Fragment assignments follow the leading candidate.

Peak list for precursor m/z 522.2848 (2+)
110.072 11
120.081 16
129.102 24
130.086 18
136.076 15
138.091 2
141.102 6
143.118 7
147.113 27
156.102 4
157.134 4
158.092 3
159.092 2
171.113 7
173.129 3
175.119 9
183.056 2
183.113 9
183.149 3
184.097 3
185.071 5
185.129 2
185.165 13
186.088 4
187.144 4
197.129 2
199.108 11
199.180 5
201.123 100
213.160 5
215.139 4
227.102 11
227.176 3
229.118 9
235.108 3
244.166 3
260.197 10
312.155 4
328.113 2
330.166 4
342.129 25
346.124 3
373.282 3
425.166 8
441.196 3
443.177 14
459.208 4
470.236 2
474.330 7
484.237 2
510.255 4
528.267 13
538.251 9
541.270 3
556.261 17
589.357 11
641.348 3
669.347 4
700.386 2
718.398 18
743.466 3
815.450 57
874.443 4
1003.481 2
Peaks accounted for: {"147.113": "y1 +K", "260.197": "y2 +I", "373.282": "y3 +L", "474.330": "y4 +T", "589.357": "y5 +D", "718.398": "y6 +E", "815.450": "y7 +P", "229.118": "b2 +DL", "129.102": "y1-H2O", "130.086": "y1-NH3", "700.386": "y6-H2O", "201.123": "a2", "187.144": "int. TL-CO", "197.129": "int. TL-H2O", "199.108": "int. PE-CO", "199.180": "int. LI-CO", "215.139": "int. TL", "227.102": "int. PE", "227.176": "int. LI", "312.155": "int. DTL-H2O", "328.113": "int. EDT-H2O", "330.166": "int. DTL", "342.129": "int. PED", "346.124": "int. EDT", "443.177": "int. PEDT", "459.208": "int. EDTL", "556.261": "int. PEDTL", "669.347": "int. PEDTLI"}
Interpretation: DLPEDTLIK
Match probability: 0.99
Calculated monoisotopic mass: 1042.5546 Da
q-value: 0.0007
Stretches of unproven order: D1-L2

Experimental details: Species in the dataset: Spodoptera frugiperda and Trichoplusia ni. The sample: strain: Sf21; material: cells; extract: tryptic peptides, high pH reversed-phase prefractionated; method: MaxQuant Andromeda peak list, HCD FTMS. Protease: trypsin. Peaks come from MaxQuant's processed lists, in which most multiply charged fragments are given as 1+.